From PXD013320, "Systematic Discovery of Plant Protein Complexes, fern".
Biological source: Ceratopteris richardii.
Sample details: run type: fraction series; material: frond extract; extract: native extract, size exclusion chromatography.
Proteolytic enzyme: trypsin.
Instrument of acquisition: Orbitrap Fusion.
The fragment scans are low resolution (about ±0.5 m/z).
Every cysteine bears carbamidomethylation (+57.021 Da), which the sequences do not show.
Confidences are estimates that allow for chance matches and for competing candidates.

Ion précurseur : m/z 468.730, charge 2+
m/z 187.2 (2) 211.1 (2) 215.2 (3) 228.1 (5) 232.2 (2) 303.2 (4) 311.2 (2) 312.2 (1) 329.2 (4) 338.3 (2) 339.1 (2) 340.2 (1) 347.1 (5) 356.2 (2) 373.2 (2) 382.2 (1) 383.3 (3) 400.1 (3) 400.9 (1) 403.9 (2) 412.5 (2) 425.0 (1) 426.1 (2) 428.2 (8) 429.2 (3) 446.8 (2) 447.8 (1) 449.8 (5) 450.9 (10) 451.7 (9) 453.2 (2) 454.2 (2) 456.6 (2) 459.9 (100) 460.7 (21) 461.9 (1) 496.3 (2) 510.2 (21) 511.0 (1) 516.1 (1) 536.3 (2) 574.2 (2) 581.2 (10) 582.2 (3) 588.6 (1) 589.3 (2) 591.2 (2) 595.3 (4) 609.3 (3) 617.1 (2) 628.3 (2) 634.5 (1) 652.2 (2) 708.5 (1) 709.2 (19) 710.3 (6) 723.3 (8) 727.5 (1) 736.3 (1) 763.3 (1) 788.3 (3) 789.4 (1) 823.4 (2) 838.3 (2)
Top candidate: LNGADYAGR [very high, 99%]
PTMs: none
Monoisotopic mass: 935.4461 Da
Bonds covered: 4 of 8
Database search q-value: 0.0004
Protein's organism: Ceratopteris richardii
Measured neutral mass: 935.445 Da
Peak annotations:
215.2 → y2-NH3+
228.1 → b2+
303.2 → y3+
339.1 → b4-NH3+
356.2 → b4+
453.2 → b5-H2O+
459.9 → precursor-H2O++
581.2 → y5+
582.2 → y5+ isotope
709.2 → y7+
710.3 → y7+ isotope
823.4 → y8+